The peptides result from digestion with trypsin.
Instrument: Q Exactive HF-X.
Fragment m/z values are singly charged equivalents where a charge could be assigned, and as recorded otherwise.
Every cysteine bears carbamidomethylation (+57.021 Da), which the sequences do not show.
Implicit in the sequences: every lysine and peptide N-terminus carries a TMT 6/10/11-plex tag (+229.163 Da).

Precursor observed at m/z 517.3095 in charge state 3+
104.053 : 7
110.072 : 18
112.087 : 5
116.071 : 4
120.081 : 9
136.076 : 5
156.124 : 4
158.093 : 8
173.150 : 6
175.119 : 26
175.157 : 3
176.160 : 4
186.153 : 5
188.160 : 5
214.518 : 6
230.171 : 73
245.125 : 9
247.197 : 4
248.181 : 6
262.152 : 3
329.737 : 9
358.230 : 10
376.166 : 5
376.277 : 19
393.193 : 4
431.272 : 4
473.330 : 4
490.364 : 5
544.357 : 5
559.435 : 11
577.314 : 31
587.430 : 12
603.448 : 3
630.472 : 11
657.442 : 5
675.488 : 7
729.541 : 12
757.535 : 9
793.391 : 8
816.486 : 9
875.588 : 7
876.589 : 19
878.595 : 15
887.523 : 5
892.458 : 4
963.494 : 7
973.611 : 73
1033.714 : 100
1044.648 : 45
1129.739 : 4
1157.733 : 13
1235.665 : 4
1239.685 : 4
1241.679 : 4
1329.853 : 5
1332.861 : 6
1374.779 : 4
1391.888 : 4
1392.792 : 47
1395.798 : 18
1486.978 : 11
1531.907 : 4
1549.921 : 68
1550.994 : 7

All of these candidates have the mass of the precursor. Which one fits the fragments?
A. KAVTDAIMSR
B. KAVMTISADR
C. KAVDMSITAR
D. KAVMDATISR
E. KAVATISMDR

Answer: A
Compare the matched b and y ions: 13 for A, 7 for B, 7 for C, 8 for D and 8 for E.

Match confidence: 0.99
Fragment ions: cleaved tag (230.171); b5 (973.611); precursor (1549.921); b6 (1044.648); y5 (577.314); y1 (175.119); b7 (1157.733); a3 (729.541); b1 (587.430); a2 (630.472); a1 (559.435); b3 (757.535); b2^2+ (329.737); y2-NH3 (245.125); y7 (793.391); y1-NH3 (158.093); y9 (963.494); imm(M) (104.053); y3-NH3 (376.166); imm(R-NH3) (112.087); a7 (1129.739); y3 (393.193); y8 (892.458); y2 (262.152)